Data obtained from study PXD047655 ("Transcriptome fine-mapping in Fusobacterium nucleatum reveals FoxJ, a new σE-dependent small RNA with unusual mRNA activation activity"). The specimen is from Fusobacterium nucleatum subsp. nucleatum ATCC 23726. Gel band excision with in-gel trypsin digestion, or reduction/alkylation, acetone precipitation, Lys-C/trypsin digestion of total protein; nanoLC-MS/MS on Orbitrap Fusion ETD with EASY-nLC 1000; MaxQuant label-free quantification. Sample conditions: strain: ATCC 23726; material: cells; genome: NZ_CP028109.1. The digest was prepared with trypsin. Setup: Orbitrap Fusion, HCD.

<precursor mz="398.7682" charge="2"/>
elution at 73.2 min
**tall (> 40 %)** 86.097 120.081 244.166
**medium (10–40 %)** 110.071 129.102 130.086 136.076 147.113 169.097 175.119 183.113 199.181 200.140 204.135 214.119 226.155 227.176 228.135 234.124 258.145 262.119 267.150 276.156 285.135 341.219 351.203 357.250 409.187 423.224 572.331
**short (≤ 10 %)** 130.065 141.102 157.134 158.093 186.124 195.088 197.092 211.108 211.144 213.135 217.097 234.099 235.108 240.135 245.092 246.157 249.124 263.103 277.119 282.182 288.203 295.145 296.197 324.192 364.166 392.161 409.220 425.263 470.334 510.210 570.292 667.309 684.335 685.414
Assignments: 147.11 [y1 +K], 244.17 [y2 +P], 357.25 [y3 +L], 470.33 [y4 +L], 214.12 [b2 +VN], 129.10 [y1-H2O], 130.09 [y1-NH3], 226.16 [y2-H2O], 197.09 [b2-NH3], 186.12 [a2], 341.22 [internal-NIL], 86.10 [imm L/I]
Putative peptide: VNILLPK, high
PTMs: none; Error: +0.0 ppm; Share of listed intensity explained: 38%; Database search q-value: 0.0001; From protein: CbiG (HMPREF0397_0029, D5R9Z4); Order taken from the database: V1-N2